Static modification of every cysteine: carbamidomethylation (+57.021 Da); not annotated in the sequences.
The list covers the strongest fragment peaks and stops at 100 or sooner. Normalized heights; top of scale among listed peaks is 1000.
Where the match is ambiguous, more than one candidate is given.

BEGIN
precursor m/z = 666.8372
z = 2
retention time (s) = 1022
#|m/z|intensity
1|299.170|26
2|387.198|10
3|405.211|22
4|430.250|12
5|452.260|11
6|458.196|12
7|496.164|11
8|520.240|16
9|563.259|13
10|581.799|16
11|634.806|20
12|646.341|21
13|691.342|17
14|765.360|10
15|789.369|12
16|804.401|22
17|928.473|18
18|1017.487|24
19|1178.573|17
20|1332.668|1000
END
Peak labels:
299.170	b(3)
387.198	y(3)-H2O
405.211	y(3)
520.240	y(4)
804.401	y(7)
928.473	b(9)
1017.487	y(9)-NH3
Putative IDs:
#1 AVQMVAGRDETR, probability 0.90
Modified residues: none
Share of listed intensity explained: 11%
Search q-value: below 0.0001
From protein: 5-dehydro-2-deoxygluconokinase IolC (iolC, A0A0H3C6B4)
Location: 398-409
Species: Caulobacter vibrioides
Order taken from the database: A1-Q3, M4-V5, A6-R8, E10-R12

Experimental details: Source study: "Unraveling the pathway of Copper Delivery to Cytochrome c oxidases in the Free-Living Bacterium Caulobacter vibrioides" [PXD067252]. The specimen is from Caulobacter vibrioides NA1000. Sample conditions: strain: NA1000; material: whole cells. Protease for the digest: trypsin. Instrument: timsTOF Pro.